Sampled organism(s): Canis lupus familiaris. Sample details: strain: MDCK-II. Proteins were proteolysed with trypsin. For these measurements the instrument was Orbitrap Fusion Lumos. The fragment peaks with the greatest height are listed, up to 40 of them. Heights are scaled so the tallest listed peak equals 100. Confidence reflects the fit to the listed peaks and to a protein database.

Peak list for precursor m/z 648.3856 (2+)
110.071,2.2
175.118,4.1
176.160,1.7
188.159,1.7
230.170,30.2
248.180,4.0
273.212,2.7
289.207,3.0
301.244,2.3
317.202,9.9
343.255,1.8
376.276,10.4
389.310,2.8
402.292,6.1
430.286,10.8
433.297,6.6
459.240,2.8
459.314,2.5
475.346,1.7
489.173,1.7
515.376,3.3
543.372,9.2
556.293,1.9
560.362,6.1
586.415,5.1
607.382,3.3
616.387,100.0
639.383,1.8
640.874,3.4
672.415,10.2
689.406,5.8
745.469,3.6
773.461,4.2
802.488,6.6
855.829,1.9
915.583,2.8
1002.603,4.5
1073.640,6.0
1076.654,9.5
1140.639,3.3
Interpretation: [TMT6plex]-SIIETM[Oxidation]K[TMT6plex] - 0.99
PTMs: a TMT 6/10/11-plex tag on the N-terminus, oxidation on M6 and a TMT 6/10/11-plex tag on K7
Theoretical neutral mass: 1294.7572 Da
Intensity explained: 74%
Backbone bonds with an ion: 6 of 6
Measured neutral mass: 1294.757 Da
Stretches of unproven order: none
Peak annotations: {"prec-CH4SO++": 616.39, "intact tag": 230.17, "b2+": 430.29, "y1+": 376.28, "b4+": 672.42, "b1+": 317.20, "b3+": 543.37, "y5-CH4SO+": 802.49, "a2+": 402.29, "y3-CH4SO+": 560.36, "y4-CH4SO+": 689.41, "b5+": 773.46, "a5+": 745.47, "a3+": 515.38, "a1+": 289.21, "y2-CH4SO+": 459.31, "prec-H2O++": 639.38}